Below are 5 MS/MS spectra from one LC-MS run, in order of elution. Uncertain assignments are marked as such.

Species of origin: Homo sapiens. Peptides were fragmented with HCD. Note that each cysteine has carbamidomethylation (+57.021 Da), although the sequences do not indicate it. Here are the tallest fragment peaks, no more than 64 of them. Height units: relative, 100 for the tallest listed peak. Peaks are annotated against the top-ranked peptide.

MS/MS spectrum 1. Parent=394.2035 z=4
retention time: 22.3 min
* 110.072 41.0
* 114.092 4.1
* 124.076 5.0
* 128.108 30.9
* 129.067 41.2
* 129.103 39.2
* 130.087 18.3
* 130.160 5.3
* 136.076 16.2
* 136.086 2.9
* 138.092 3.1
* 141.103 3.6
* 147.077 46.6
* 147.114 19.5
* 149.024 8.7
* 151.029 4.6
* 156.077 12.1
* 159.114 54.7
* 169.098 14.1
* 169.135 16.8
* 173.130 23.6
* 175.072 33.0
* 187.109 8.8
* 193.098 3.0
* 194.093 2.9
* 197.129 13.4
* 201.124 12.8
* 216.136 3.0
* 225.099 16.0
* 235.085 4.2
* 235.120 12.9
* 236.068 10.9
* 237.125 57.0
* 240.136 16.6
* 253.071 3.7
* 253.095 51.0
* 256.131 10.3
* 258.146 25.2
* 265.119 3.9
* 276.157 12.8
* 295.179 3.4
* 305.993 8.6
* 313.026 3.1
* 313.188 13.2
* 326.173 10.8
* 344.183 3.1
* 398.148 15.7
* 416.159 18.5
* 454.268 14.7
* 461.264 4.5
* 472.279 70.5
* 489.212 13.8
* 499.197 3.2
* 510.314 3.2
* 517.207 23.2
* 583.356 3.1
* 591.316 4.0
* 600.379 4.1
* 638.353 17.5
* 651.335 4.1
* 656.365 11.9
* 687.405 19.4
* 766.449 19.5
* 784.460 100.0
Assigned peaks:
147.114,y1+
276.157,y2+
472.279,y4+
600.379,y5+
687.405,y6+
784.460,y7+
461.264,y8++
175.072,b2+
129.103,y1-H2O+
130.087,y1-NH3+
258.146,y2-H2O+
454.268,y4-H2O+
766.449,y7-H2O+
256.131,b3-H2O+
147.077,a2+
159.114,internal SV-CO
169.098,internal SV-H2O
169.135,internal PV-CO
173.130,internal VT-CO
187.109,internal SV
197.129,internal PV
201.124,internal VT
216.136,internal SK
225.099,internal DH-CO
235.120,internal HP
237.125,internal TY-CO
253.095,internal DH
265.119,internal TY
295.179,internal PSK-H2O
313.188,internal PSK
326.173,internal PVE
416.159,internal YDH
517.207,internal TYDH
638.353,internal PSKPVE
110.072,imm H
136.076,imm Y
Proposed peptides:
  SSVTYDHPSKPVEK	very strong, 99%
Precursor error: +4.1 ppm | Protein: Beta-galactosidase (GLB1, P16278) | Residues: 646-659 | Residues the ladder does not order: V3-D6, P11-V12

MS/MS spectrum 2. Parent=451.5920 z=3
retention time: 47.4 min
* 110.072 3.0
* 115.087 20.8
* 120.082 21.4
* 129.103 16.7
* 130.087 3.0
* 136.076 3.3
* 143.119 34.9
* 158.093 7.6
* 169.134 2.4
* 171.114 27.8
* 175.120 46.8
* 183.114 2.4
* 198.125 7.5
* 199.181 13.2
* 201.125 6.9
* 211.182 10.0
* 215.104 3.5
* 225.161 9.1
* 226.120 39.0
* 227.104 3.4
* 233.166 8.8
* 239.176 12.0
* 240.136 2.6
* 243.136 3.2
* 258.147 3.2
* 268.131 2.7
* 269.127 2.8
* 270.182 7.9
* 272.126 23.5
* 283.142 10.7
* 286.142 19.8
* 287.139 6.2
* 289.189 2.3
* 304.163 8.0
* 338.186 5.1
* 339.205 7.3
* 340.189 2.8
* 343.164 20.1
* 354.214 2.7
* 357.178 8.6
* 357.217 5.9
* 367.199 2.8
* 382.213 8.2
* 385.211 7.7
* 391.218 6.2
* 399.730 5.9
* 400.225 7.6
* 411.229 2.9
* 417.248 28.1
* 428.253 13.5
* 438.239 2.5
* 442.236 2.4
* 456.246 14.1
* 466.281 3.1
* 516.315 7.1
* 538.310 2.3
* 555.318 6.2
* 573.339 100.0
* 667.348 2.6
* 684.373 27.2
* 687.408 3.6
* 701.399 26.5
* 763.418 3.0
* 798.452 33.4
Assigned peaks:
175.120,y1+
304.163,y2+
417.248,y3+
516.315,y4+
573.339,y5+
701.399,y6+
798.452,y7+
399.730,y7++
171.114,b2+
270.182,b3+
385.211,b4+
442.236,b5+
555.318,b6+
158.093,y1-NH3+
287.139,y2-NH3+
400.225,y3-NH3+
684.373,y6-NH3+
391.218,y7-NH3++
367.199,b4-H2O+
143.119,a2+
357.217,a4+
198.125,internal PQ-CO
215.104,internal VD
226.120,internal PQ
243.136,internal LE
272.126,internal VDG
283.142,internal PQG
286.142,internal AVD
339.205,internal IPQ
343.164,internal AVDG
382.213,internal PQGV
Proposed peptides:
  VAVDGIPQGVLER	very strong, 99%
Precursor error: +6.1 ppm | Protein: Beta-galactosidase (GLB1, P16278) | Residues: 445-457 | Residues the ladder does not order: V1-A2

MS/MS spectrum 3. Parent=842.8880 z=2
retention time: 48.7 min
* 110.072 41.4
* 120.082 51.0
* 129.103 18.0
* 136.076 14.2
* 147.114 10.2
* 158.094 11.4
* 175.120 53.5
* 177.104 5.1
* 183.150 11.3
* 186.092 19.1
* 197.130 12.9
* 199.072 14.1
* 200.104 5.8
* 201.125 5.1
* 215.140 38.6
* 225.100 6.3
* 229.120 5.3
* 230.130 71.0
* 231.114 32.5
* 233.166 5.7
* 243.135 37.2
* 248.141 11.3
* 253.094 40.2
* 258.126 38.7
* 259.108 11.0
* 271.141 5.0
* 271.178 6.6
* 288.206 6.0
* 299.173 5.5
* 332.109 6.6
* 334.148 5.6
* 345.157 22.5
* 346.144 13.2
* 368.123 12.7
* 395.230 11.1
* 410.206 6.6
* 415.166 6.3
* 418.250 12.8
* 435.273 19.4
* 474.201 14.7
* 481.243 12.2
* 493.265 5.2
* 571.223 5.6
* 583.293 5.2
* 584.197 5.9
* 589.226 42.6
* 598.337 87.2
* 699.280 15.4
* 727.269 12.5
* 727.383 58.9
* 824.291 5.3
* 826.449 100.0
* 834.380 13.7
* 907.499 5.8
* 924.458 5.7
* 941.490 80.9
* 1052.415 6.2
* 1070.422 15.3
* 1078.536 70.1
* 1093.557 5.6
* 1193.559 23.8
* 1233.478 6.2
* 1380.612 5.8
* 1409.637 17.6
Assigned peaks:
175.120,y1+
288.206,y2+
435.273,y3+
598.337,y4+
727.383,y5+
826.449,y6+
1078.536,y8+
1193.559,y9+
1409.637,y11+
699.280,b11++
158.094,y1-NH3+
271.178,y2-NH3+
418.250,y3-NH3+
924.458,y7-NH3+
258.126,b2-H2O+
259.108,b2-NH3+
345.157,b3-H2O+
346.144,b3-NH3+
474.201,b4-H2O+
589.226,b5-H2O+
727.269,b6-NH3+
1070.422,b9-NH3+
1233.478,b10-NH3+
248.141,a2+
834.380,precursor-NH3++
201.125,internal VE-CO
225.100,internal DH-CO
229.120,internal VE
253.094,internal DH
332.109,internal SED
368.123,internal DHD
110.072,imm H
120.082,imm F
136.076,imm Y
Proposed peptides:
  QFSEDHDVEYFLR	very strong, 99%
Precursor error: +5.1 ppm | Protein: Beta-galactosidase (GLB1, P16278) | Residues: 97-109 | Residues the ladder does not order: Q1-F2, S3-E4, H6-D7

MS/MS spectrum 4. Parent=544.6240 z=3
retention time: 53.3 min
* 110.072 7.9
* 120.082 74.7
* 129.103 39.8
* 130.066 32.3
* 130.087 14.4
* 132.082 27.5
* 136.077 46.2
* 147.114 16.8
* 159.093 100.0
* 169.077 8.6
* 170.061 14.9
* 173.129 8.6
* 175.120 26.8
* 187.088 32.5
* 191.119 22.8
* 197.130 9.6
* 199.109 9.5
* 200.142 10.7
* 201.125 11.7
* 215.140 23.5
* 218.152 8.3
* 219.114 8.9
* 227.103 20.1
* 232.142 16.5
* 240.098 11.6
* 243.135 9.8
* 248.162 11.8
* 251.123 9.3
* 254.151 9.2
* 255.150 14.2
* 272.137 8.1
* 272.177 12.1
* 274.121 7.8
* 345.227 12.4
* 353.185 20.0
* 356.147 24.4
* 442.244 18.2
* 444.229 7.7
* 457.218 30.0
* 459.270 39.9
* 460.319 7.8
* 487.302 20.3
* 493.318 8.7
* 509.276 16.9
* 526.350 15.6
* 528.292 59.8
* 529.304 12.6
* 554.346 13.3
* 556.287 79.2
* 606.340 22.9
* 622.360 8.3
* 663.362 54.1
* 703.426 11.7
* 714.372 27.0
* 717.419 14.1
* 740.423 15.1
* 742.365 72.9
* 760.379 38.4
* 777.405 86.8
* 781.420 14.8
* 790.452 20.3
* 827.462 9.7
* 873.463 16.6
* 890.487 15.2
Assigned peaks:
175.120,y1+
232.142,y2+
345.227,y3+
459.270,y4+
606.340,y5+
663.362,y6+
777.405,y7+
890.487,y8+
442.244,y4-NH3+
760.379,y7-NH3+
873.463,y8-NH3+
254.151,b2-H2O+
120.082,imm F
159.093,imm W
Proposed peptides:
  [+42.0106]-TKGQVWINGFNLGR	strong, 90%
Precursor error: -4.8 ppm | Residues the ladder does not order: T1-W6

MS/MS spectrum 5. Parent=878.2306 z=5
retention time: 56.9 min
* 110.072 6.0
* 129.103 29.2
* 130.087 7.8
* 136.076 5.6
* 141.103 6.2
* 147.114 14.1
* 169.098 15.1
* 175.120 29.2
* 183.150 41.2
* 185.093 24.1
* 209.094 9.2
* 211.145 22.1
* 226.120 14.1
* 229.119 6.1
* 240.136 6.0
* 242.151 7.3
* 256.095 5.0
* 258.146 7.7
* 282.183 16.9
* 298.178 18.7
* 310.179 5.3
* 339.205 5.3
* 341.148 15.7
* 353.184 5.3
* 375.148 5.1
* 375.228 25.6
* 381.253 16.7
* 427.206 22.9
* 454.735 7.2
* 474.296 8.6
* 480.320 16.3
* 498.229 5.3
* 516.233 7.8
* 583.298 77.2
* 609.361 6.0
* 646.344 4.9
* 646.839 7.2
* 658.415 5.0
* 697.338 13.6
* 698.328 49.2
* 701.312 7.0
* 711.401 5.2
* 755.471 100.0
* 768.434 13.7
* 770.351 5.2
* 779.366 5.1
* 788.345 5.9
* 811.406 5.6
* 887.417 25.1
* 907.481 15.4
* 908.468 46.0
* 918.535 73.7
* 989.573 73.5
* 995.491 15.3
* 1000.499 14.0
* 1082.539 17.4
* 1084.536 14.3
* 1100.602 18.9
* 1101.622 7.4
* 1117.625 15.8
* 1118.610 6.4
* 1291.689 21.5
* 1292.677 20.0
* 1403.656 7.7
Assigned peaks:
147.114,y1+
375.228,y3+
474.296,y4+
658.415,y6+
755.471,y7+
918.535,y8+
989.573,y9+
1117.625,y10+
129.103,y1-H2O+
130.087,y1-NH3+
258.146,y2-H2O+
1100.602,y10-NH3+
282.183,internal PAL
381.253,internal PALV
480.320,internal PALVV
516.233,internal KEEE
609.361,internal PALVVE
136.076,imm Y
Proposed peptides:
  [+42.0106]-AYMTLADFCDQQLRKEEENASVIDSAELQAYPALVVEK	weak, 60%